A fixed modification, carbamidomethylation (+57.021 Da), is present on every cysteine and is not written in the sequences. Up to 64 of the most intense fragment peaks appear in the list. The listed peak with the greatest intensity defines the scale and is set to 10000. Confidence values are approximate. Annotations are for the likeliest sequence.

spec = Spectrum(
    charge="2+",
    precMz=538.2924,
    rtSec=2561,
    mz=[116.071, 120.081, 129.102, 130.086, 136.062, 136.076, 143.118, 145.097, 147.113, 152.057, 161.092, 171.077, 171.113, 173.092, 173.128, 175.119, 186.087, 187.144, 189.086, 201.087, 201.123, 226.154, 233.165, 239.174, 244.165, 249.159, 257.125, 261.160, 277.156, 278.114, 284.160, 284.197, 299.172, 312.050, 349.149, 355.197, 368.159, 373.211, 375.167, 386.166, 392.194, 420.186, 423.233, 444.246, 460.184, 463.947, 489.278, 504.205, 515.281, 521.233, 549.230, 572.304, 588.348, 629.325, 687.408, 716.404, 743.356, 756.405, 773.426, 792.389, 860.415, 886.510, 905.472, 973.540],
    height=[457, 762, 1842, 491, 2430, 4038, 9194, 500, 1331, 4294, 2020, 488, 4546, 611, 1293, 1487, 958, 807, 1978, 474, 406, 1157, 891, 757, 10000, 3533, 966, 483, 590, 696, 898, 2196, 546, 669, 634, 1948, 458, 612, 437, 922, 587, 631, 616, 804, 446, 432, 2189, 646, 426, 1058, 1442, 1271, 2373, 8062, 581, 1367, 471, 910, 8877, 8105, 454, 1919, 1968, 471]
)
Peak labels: 147.11 y1 +K, 244.17 y2 +P, 373.21 y3 +E, 444.25 y4 +A, 515.28 y5 +A, 572.30 y6 +G, 629.33 y7 +G, 792.39 y8 +Y, 905.47 y9 +I, 171.11 b2 +GI, 284.20 b3 +I, 129.10 y1-18, 130.09 y1-17, 226.15 y2-18, 355.20 y3-18, 143.12 a2, 173.09 AE-28 internal, 186.09 GGA internal, 201.09 AE internal, 249.16 IY-28 internal, 257.13 GGAA internal, 277.16 IY internal, 278.11 YGG internal, 349.15 YGGA internal, 136.08 imm(Y)
Interpretation: GIIYGGAAEPK (prob. 99%)
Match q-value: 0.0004
Source protein: Large ribosomal subunit protein bL25 (rplY, Q1LRQ2)
Observed mass: 1074.570 Da
Termini: one end was not made by the enzyme
Order taken from the database: G1-I2

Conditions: The sample was sourced from Cupriavidus metallidurans CH34. Sample conditions: medium: Tris-buffered mineral salt medium with sodium gluconate. Digestion enzyme: trypsin. Spectra from Orbitrap Exploris 480, fragmentation method HCD.